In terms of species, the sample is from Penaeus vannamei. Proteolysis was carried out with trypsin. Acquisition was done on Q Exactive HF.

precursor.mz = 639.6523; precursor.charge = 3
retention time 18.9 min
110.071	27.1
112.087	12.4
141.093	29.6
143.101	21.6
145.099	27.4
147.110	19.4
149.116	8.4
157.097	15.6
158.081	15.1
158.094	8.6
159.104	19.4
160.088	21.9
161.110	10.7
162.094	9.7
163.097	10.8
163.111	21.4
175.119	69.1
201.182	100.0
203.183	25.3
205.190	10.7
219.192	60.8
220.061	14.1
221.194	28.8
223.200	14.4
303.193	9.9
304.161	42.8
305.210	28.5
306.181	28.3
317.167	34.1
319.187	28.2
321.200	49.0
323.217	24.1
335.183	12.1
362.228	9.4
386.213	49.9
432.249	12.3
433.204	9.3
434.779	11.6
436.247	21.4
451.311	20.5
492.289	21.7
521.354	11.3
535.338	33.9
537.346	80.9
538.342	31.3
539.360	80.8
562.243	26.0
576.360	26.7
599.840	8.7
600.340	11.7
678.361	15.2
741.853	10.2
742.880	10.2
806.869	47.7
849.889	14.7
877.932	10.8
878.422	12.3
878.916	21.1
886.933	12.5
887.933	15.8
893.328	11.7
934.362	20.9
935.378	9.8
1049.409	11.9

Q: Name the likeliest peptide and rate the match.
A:
  [+304.2054]-MK[+304.2054]DEQDEEER, 0.99

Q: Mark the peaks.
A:
112.087,R-NH3 immonium
158.094,y1-NH3+
175.119,y1+
304.161,y2+
305.210,cleaved tag
433.204,y3+
434.779,b2++
436.247,b1+
492.289,b3++
562.243,y4+
678.361,b6++
742.880,b7++
934.362,y7+
1049.409,y8+

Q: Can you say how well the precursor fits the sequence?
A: theoretical_mz=639.6542; error=-2.9 ppm.